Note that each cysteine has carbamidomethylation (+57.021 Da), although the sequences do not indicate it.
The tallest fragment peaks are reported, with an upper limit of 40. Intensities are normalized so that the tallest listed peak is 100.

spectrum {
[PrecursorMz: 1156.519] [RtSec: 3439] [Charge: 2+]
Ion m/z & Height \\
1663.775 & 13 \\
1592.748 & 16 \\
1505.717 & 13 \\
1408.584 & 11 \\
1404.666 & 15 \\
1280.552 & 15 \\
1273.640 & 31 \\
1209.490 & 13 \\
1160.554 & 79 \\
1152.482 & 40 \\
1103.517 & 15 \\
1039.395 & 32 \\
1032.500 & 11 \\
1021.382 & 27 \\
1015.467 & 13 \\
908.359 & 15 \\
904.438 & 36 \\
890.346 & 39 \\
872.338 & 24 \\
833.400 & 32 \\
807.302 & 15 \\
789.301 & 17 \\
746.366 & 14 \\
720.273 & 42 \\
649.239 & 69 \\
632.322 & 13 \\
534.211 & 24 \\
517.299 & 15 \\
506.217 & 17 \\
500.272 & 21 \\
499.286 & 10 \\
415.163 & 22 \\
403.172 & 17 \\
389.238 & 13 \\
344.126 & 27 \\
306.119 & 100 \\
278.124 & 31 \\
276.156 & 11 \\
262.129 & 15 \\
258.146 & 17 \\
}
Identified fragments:
276.156 y2 +EK
389.238 y3 +L
517.299 y4 +Q
632.322 y5 +D
746.366 y6 +N
833.400 y7 +S
904.438 y8 +A
1032.500 y9 +Q
1103.517 y10 +A
1160.554 y11 +G
1273.640 y12 +I
1404.666 y13 +M
1505.717 y14 +T
1592.748 y15 +S
1663.775 y16 +A
306.119 b3 +[Gln->pyro-Glu]-QGH
403.172 b4 +P
534.211 b5 +M
649.239 b6 +D
720.273 b7 +A
807.302 b8 +S
908.359 b9 +T
1039.395 b10 +M
1152.482 b11 +I
1209.490 b12 +G
1280.552 b13 +A
1408.584 b14 +Q
258.146 y2-H2O
499.286 y4-H2O
500.272 y4-NH3
1015.467 y9-NH3
789.301 b8-H2O
890.346 b9-H2O
1021.382 b10-H2O
278.124 a3
506.217 a5
344.126 internal-PMD
415.163 internal-PMDA
Match: [Gln->pyro-Glu]-QGHPMDASTMIGAQASNDQLEK (0.99)
PTMs: cyclisation to pyroglutamate on the N-terminus
Calculated monoisotopic mass: 2311.0209 Da
Intensity explained: 96%
Cleavages seen: 18 of 21
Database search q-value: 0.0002
Protein match: Aldehyde dehydrogenase (SAMN04488557_0394, A0A1I7MV16)
Order not fixed by the main ion series: Q1-H3, E21-K22

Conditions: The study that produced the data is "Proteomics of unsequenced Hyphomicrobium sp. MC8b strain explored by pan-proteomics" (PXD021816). Organism(s): Hyphomicrobium sp. MC8b. The sample: strain: MC8b; material: cells; medium: mineral minimal medium; time: exponential phase; genome: PRJEB40967. Proteolysis was carried out with trypsin. Which instrument? Q Exactive HF.